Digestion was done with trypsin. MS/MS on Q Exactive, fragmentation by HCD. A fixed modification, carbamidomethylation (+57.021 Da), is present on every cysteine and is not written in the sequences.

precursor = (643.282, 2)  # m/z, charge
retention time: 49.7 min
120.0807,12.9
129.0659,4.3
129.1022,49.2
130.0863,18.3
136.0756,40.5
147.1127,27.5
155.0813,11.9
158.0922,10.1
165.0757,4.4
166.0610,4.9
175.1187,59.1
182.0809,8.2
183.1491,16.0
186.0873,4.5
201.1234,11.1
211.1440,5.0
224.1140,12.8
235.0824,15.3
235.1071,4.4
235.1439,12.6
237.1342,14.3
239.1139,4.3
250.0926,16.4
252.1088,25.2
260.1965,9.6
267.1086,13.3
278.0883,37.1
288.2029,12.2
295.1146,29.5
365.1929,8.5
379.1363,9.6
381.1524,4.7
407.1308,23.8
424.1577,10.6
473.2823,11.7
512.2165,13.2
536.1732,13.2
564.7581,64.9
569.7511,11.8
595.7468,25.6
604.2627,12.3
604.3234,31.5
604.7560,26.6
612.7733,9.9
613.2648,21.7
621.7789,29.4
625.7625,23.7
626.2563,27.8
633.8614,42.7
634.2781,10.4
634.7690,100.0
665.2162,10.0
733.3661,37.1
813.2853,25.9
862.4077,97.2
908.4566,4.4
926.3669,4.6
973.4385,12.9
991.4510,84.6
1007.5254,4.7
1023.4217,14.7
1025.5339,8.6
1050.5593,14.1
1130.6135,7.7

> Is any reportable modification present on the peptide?
Yes, it is modified: carbamylation on the N-terminus.

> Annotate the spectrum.
158.0922 y1-NH3, 175.1187 y1, 186.0873 int. NA, 239.1139 int. HE-CO, 267.1086 int. HE, 278.0883 b2-NH3, 288.2029 y2, 295.1146 b2, 407.1308 b3-NH3, 424.1577 b3, 473.2823 y4, 536.1732 b4-NH3, 564.7581 y9^2, 604.3234 y5, 634.2781 precursor-H2O^2, 634.7690 precursor-NH3^2, 665.2162 b5-NH3, 733.3661 y6, 813.2853 b6, 862.4077 y7, 973.4385 y8-H2O, 991.4510 y8

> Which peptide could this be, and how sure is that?
[+43.0058]-NHEEEMNALR [very likely, 90%]

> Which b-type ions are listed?
b2, b3 and b6.

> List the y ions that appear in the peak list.
y1, y2, y4, y5, y6, y7, y8 and y9.

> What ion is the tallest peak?
The peak at m/z 634.7690 comes from precursor-NH3^2, that is, the whole peptide after loss of ammonia.